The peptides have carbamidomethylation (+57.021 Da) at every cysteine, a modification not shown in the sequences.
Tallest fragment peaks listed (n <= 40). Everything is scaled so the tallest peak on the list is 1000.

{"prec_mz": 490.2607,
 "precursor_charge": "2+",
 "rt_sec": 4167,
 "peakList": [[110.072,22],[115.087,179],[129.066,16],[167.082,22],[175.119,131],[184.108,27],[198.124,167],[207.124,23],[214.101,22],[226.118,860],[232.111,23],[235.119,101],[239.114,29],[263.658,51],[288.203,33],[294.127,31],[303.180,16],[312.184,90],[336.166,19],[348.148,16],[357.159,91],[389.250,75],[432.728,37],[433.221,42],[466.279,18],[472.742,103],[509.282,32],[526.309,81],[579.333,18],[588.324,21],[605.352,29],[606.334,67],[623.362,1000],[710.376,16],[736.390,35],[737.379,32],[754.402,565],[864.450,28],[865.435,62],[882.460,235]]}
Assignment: PQMPHTLR, 99%
Monoisotopic mass: 978.5069 Da; Backbone bonds with an ion: 7 of 7; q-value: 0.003; Observed mass: 978.507 Da; Peptide ends: one end was not made by the enzyme; Order not fixed by the main ion series: none
Ion assignments: imm(H) = 110.072; y1 = 175.119; a2 = 198.124; internal PH-CO = 207.124; b2 = 226.118; internal PH = 235.119; internal HT = 239.114; y4++ = 263.658; y2 = 288.203; y5-H2O++ = 303.180; y5++ = 312.184; internal PHT = 336.166; b3 = 357.159; y3 = 389.250; y7-H2O++ = 432.728; y7-NH3++ = 433.221; y4-NH3 = 509.282; y4 = 526.309; y5-H2O = 605.352; y5-NH3 = 606.334; y5 = 623.362; y6-H2O = 736.390; y6-NH3 = 737.379; y6 = 754.402; y7-H2O = 864.450; y7-NH3 = 865.435; y7 = 882.460

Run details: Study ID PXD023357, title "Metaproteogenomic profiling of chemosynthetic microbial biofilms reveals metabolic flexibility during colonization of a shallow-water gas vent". The sample: organism: microbial mat metagenome (Epsilon- and Gammaproteobacteria); material: filamentous microbial biofilm; setting: shallow-water marine gas vent, about 3 m depth; extract: total protein, Laemmli buffer and urea, in-gel trypsin digest; method: label-free nanoLC-MS/MS, C18, Q Exactive HF, data-dependent acquisition. Digestion was done with trypsin.